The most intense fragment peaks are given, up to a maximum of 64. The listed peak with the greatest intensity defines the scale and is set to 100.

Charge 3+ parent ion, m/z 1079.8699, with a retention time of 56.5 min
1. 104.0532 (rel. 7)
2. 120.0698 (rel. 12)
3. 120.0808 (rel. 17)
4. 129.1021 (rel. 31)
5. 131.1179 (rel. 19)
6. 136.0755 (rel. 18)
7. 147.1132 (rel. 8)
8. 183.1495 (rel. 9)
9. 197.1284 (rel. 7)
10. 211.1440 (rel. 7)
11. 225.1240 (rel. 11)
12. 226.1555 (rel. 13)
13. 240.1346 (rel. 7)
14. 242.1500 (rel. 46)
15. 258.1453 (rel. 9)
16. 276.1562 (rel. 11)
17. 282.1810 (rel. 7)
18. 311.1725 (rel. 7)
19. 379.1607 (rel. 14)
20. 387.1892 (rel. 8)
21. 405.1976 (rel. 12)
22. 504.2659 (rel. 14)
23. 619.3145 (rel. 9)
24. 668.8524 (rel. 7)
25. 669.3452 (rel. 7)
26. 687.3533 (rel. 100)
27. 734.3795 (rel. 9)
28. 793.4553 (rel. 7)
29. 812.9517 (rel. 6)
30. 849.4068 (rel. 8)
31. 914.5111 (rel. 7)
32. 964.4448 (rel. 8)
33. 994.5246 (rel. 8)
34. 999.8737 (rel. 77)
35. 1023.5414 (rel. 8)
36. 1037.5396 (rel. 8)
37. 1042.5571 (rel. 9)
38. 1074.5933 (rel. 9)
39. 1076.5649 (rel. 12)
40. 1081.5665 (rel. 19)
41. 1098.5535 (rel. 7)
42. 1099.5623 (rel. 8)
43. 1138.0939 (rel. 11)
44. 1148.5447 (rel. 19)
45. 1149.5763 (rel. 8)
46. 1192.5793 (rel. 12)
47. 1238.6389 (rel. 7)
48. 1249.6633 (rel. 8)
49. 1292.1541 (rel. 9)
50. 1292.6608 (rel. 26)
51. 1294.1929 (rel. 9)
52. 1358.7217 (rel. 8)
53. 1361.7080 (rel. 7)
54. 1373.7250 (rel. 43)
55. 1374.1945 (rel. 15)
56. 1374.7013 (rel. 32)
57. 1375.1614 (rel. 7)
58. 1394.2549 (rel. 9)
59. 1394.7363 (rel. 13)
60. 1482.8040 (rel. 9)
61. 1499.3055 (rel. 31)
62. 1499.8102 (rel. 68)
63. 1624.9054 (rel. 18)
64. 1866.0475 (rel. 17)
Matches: {"NTYIYPPDPSMRIIADIFEFTSKYMPK": "90%"}
Chemical formula: C151H225N33O42S2; Theoretical neutral mass: 3236.5926 Da; Mass error: -1.5 ppm; Explained intensity: 29%; From protein: methylmalonyl-CoA mutase (Amuc_1983, B2UNS8); Protein positions: 199-225; Precursor neutral mass: 3236.588 Da
Fragment assignments:
104.0532: Imm-M
120.0808: Imm-F
129.1021: y1-H2O
136.0755: Imm-Y
147.1132: y1
226.1555: y2-H2O
379.1607: b3
687.3533: y11-NH3(2+)
849.4068: b7
964.4448: b8
1148.5447: b10
1192.5793: b20(2+)
1292.1541: y22(2+)
1292.6608: y22(2+) M+1

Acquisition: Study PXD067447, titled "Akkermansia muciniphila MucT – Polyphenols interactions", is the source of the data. Derived from Akkermansia muciniphila ATCC BAA-835. The sample: strain: MucT (ATCC BAA-835); material: cells; medium: basal medium; treatment: vehicle control; time: 21 h. The protease here was trypsin. These are HCD spectra acquired on Orbitrap Exploris 480.